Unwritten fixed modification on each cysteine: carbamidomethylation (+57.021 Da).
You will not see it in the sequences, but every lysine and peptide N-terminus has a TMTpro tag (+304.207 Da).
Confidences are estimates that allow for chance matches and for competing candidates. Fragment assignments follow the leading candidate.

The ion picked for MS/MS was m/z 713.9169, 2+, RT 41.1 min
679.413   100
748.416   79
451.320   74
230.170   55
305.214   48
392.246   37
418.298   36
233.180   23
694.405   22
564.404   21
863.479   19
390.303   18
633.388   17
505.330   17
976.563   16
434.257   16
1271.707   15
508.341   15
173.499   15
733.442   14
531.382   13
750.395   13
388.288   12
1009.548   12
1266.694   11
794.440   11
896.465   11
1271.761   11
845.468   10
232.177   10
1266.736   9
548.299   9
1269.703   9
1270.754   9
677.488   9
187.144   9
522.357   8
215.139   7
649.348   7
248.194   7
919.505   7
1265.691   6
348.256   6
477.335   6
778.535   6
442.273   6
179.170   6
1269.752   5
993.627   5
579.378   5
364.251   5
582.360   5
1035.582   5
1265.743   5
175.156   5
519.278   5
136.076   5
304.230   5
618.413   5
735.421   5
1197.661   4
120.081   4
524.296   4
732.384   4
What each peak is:
451.32: y1
582.36: y2
679.41: y3
794.44: y4
1035.58: y6
392.25: b1
505.33: b2
633.39: b3
748.42: b4
845.47: b5
364.25: a1
477.34: a2
305.21: intact tag
Sequence: SLQDPMK
Reliability: 99%
PTMs: only the fixed ones
Chemical formula: C50[13C]14H109N11[15N]4O18S
Monoisotopic mass: 1425.8147 Da
Error: +3.2 ppm
Intensity explained: 42%
Protein: Islet cell autoantigen 1 (Ica1, Q63054)
Observed mass: 1425.819 Da
Order not fixed by the main ion series: none

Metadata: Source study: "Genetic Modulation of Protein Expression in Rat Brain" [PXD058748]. The sample was sourced from Rattus norvegicus. Conditions of this sample: material: whole brain. Digestion enzyme: trypsin. MS/MS on Orbitrap Fusion, fragmentation by HCD.